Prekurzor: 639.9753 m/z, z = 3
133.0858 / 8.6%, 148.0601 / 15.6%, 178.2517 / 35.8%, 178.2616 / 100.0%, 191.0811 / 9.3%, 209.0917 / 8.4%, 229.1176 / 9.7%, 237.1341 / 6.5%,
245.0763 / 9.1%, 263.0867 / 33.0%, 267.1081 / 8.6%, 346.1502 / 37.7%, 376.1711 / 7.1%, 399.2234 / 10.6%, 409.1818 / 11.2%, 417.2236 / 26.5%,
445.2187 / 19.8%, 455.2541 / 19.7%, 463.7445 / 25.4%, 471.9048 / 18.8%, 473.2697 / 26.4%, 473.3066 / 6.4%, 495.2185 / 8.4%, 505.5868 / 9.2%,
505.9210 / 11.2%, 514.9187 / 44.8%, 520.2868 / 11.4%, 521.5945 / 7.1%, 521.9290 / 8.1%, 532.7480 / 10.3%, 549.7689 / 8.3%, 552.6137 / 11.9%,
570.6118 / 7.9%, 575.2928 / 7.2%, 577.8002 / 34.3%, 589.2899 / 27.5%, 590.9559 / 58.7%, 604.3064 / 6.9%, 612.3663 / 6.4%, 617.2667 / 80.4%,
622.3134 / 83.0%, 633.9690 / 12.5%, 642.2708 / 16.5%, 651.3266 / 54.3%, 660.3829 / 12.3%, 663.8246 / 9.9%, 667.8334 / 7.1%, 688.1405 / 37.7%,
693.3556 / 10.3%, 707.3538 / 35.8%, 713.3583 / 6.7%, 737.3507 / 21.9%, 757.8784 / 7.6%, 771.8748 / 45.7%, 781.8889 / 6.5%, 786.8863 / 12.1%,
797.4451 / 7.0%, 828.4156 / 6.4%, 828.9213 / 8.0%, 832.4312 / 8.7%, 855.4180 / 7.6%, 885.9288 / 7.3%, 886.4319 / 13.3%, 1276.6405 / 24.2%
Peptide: [Gln->pyro-Glu]-QPHVGDYRQLVHELDE 99%
Modifications: cyclisation to pyroglutamate on the N-terminus | Formula: C84H124N24O28 | Calculated mass: 1916.9017 Da | Mass error: +1.2 ppm | Share of listed intensity explained: 45% | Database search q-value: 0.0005 | Taxon: Homo sapiens | Measured neutral mass: 1916.904 Da
Fragment annotation:
y1+ 148.06
y2+ 263.09
y3+ 376.17
y5+ 642.27
y10++ 651.33
y12++ 737.35
y13++ 786.89
y14++ 855.42
y14+++ 570.61
b2+ 209.09
b3+ 346.15
b4+ 445.22
b6+ 617.27
b9++ 532.75
b10++ 589.29
b11+ 1276.64
b12++ 707.35
b13++ 771.87
b14++ 828.42
b15++ 885.93
y2-H2O+ 245.08
b2-H2O+ 191.08
a4+ 417.22
precursor-H2O+++ 633.97
internal HVGD 409.18
internal HELD 495.22
b14++ M+1 828.92
b15++ M+1 886.43

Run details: Sample from Homo sapiens. Experimental condition: material: brain tumor tissue; clinical group: medulloblastoma; extract: HLA class II immunoprecipitation (Tü39 and L243). Was there a digestion step? No, the peptides were measured without protease treatment. Tandem mass spectra were obtained on Orbitrap Fusion Lumos by means of HCD fragmentation.